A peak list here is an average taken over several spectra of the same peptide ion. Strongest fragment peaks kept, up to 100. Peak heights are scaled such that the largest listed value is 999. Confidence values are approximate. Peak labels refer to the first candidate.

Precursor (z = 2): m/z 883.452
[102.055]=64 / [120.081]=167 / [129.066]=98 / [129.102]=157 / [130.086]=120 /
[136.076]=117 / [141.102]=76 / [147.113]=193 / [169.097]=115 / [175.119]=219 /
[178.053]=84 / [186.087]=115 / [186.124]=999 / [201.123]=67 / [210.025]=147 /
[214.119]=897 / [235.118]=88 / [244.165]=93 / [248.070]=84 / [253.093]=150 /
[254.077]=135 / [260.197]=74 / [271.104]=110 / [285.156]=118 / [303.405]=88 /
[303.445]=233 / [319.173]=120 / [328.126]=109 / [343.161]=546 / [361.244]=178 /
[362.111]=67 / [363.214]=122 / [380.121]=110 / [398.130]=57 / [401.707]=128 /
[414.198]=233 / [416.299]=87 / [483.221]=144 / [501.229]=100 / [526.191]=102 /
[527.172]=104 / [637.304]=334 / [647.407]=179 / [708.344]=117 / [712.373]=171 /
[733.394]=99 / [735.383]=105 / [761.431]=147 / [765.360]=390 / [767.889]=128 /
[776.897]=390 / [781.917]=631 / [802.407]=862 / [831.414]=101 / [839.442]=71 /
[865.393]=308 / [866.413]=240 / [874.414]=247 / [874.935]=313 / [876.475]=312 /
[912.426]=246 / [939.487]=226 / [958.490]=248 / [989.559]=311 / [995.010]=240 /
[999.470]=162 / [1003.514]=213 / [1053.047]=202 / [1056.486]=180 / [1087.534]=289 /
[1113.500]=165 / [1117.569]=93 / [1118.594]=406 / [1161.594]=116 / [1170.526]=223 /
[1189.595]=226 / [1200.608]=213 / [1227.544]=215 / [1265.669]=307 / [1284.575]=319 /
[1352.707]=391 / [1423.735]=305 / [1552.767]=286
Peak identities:
m/z 147.113: y1 +K
m/z 260.197: y2 +I
m/z 361.244: y3 +T
m/z 647.407: y6 +ASK
m/z 876.475: y8 +ND
m/z 989.559: y9 +L
m/z 1118.594: y10 +E
m/z 1265.669: y11 +F
m/z 1352.707: y12 +S
m/z 1423.735: y13 +A
m/z 712.373: y13++
m/z 1552.767: y14 +E
m/z 776.897: y14++
m/z 214.119: b2 +NV
m/z 343.161: b3 +E
m/z 414.198: b4 +A
m/z 501.229: b5 +S
m/z 129.102: y1-H2O
m/z 130.086: y1-NH3
m/z 767.889: y14-H2O++
m/z 483.221: b5-H2O
m/z 186.124: a2
m/z 874.935: precursor-NH3++
m/z 102.055: imm. E
m/z 120.081: imm. F
Likeliest peptide: NVEASFELNDASKTIK
Estimated confidence: 0.99
Mods: none
Chemical formula: C76H124N20O28
Calculated monoisotopic mass: 1764.8894 Da
Source protein: Nucleotide-binding protein YajQ (yajQ, P0A8E7)
Protein positions: 34-49
Organism: Escherichia coli

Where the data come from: The sample analysed here came from Escherichia coli. Fragmentation | HCD.